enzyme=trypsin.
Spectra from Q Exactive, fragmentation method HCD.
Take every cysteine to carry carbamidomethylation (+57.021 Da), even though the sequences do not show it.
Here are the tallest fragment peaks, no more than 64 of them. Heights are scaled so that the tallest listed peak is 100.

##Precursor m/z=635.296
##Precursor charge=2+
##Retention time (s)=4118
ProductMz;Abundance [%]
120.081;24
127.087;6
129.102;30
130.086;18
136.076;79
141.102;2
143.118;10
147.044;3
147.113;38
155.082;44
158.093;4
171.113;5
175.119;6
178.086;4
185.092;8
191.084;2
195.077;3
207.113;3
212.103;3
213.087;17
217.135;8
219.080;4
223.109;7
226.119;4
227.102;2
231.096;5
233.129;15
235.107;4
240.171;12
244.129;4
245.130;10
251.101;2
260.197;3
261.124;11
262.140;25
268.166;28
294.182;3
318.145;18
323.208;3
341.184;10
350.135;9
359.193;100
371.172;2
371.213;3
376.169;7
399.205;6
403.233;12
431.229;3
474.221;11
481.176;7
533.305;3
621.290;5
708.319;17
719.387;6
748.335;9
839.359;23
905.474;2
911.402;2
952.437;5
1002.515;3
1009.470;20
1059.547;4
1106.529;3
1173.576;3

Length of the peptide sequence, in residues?
Peptide length = 11 residues.

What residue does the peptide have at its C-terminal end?
Lysine, K.

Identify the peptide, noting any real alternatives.
YPGIMSFDPDK (99%)

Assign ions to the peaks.
* 120.081 = F immonium
* 127.087 = PG-CO internal
* 129.102 = y(1)-H2O
* 130.086 = y(1)-NH3
* 136.076 = Y immonium
* 143.118 = GI-CO internal
* 147.113 = y(1)
* 155.082 = PG internal
* 171.113 = GI internal
* 185.092 = DP-CO internal
* 191.084 = MS-CO internal
* 207.113 = SF-CO internal
* 213.087 = DP internal
* 217.135 = IM-CO internal
* 219.080 = MS internal
* 233.129 = a(2)
* 235.107 = SF internal
* 244.129 = y(2)-H2O
* 245.130 = IM internal
* 261.124 = b(2)
* 262.140 = y(2)
* 268.166 = PGI internal
* 318.145 = b(3)
* 341.184 = y(3)-H2O
* 350.135 = SFD internal
* 359.193 = y(3)
* 399.205 = PGIM internal
* 403.233 = a(4)
* 431.229 = b(4)
* 474.221 = y(4)
* 481.176 = MSFD internal
* 621.290 = y(5)
* 708.319 = y(6)
* 839.359 = y(7)
* 911.402 = b(8)
* 952.437 = y(8)
* 1009.470 = y(9)
* 1106.529 = y(10)

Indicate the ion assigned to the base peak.
The peak at m/z 359.193 belongs to y(3), i.e. the last 3 residues (PDK), charge 1+.

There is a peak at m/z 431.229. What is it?
m/z 431.229 is due to b(4), that is, the first 4 residues (YPGI), charge 1+.